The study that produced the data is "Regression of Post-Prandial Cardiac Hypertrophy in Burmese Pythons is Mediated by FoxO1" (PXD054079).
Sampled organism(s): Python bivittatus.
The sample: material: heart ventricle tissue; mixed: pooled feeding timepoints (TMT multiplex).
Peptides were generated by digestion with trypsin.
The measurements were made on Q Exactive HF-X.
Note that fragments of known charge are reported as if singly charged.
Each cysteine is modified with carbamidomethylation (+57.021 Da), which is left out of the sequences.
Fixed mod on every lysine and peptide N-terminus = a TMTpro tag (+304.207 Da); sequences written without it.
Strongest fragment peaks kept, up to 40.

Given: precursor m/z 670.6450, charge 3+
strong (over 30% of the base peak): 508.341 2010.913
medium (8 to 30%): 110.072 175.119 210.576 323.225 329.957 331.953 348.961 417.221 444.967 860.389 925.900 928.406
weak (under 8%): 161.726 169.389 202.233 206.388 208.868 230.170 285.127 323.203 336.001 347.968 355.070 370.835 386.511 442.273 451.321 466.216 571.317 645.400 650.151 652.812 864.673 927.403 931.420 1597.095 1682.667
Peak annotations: [(451.32, "y1"), (508.34, "y2"), (645.40, "y3"), (323.20, "y3^2+"), (442.27, "b1"), (571.32, "b2"), (860.39, "b4"), (931.42, "b5"), (466.22, "b5^2+"), (110.07, "immonium H")]
Peptide call: HECEACNCHGK [0.99]
Modified residues: only the fixed ones
Precursor error: -1.5 ppm
Intensity explained: 24%
Protein's organism: Python bivittatus
Precursor neutral mass: 2008.913 Da
Order not shown by the fragments: C3-E4, C6-C8